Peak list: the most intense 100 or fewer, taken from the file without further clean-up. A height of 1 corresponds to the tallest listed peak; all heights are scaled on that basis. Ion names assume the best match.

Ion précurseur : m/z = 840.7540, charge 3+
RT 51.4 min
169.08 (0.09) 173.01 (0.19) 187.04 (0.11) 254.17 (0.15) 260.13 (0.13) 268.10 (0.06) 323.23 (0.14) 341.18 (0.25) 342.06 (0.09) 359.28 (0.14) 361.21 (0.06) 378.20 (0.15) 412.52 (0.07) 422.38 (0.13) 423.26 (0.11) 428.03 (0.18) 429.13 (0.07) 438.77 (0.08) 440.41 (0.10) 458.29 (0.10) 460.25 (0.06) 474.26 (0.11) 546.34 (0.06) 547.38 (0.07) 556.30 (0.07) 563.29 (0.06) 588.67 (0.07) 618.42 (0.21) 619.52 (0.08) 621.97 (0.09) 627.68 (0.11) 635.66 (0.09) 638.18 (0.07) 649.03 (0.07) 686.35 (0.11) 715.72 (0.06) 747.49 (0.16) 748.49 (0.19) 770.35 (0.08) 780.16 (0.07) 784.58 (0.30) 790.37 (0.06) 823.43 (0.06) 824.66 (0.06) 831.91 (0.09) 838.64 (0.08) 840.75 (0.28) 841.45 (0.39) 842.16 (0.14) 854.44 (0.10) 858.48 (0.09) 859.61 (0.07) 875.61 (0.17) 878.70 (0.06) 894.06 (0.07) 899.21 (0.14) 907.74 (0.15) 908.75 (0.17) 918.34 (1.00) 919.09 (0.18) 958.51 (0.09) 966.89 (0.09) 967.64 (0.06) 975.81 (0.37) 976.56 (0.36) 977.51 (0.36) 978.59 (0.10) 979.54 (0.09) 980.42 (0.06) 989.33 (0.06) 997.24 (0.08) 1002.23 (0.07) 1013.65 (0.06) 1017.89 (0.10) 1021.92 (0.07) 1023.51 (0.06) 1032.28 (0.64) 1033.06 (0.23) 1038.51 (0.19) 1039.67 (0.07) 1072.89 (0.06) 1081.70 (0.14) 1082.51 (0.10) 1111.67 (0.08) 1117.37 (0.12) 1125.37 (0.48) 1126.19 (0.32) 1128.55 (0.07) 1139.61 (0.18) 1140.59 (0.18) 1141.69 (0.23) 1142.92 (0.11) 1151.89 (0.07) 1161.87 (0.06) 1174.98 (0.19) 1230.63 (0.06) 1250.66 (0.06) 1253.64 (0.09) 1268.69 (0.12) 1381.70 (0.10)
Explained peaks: -
Sequence: unidentified
Measured neutral mass: 2519.240 Da

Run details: A four-species synthetic wetland community (cellulolytic fermenter, sulfate reducer, hydrogenotrophic and acetoclastic methanogens) was grown on cellulose for 7 days, with or without daily sulfate addition, to study cross-feeding and the response to sulfate intrusion. Sample details: organism: Ruminiclostridium cellulolyticum + Desulfovibrio vulgaris + Methanospirillum hungatei + Methanosaeta concilii; strain: H10 + Hildenborough + JF-1 + GP6; material: cells (quad-culture cell pellet); medium: modified VM medium with 10 g/L cellulose. Proteolysis: trypsin. Fragmentation by HCD; spectra measured on LTQ Orbitrap Elite. Fragments were measured at unit resolution, so match them within 0.5 m/z.